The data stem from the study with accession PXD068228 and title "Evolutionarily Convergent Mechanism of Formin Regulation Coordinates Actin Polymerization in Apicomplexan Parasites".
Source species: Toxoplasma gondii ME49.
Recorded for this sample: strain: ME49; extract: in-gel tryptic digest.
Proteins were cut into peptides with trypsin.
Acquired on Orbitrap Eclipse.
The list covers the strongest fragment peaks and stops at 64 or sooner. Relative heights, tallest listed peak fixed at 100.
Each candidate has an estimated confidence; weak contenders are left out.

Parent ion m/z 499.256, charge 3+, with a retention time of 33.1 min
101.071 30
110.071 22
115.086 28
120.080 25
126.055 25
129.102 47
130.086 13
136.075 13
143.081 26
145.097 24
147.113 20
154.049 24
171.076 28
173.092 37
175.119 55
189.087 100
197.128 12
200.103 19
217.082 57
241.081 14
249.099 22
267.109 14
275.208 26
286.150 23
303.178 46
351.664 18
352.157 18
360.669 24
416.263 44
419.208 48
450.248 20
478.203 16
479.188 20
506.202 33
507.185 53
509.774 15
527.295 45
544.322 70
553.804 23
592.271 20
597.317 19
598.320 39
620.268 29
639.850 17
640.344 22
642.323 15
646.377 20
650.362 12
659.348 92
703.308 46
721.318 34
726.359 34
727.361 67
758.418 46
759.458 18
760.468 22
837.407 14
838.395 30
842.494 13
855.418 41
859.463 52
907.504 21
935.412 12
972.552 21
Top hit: QEEHLTVDQLQR
Certainty: very strong, 99%
Modified residues: none | Elemental formula: C62H102N20O23 | Explained intensity: 44% | Bonds covered: 8 of 11 | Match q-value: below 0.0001 | Source protein: Uncharacterized protein (TGME49_203780, S8GE26) | Location: 395-406 | Organism: Toxoplasma gondii
Marked peaks: a1+ 101.071, immonium H 110.071, y1+ 175.119, b2-NH3+ 241.081, int(EH-H2O) 249.099, int(EH) 267.109, y2-NH3+ 286.150, y2+ 303.178, b6-H2O++ 360.669, y3+ 416.263, b7++ 419.208, b4-H2O+ 506.202, b4-NH3+ 507.185, y4-NH3+ 527.295, y4+ 544.322, b5-NH3+ 620.268, y5-NH3+ 642.323, y5+ 659.348, b6-NH3+ 721.318, y6+ 758.418, b7+ 837.407, y7+ 859.463, b8-NH3+ 935.412, y8+ 972.552